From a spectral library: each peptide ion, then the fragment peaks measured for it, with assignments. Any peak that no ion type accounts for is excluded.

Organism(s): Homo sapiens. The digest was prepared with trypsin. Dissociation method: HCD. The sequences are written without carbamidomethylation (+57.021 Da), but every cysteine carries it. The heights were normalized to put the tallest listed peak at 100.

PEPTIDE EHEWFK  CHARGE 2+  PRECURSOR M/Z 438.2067
110.0717 17 imm H
120.0811 21 imm F
129.1025 55 y(1)-H2O
130.0865 43 y(1)-NH3
147.1130 52 y(1)
239.1141 6 a(2)
249.0984 100 b(2)-H2O
267.1090 40 b(2)
276.1714 7 y(2)-H2O
288.1343 5 internal-EW-CO
294.1815 51 y(2)
298.1173 6 internal-EW-H2O
306.1599 6 internal-WF-CO
316.1292 12 internal-EW
334.1566 3 internal-WF
373.6851 54 y(5)++
378.1411 75 b(3)-H2O
396.1514 25 b(3)
429.2011 100 p-H2O++
453.1864 5 internal-HEW
480.2613 34 y(3)
554.2358 6 a(4)
564.2208 29 b(4)-H2O
582.2319 10 b(4)
591.2933 21 y(4)-H2O
600.2540 5 internal-HEWF
609.3038 54 y(4)
711.2886 9 b(5)-H2O
729.2994 6 b(5)
746.3608 4 y(5)
Reliability: confident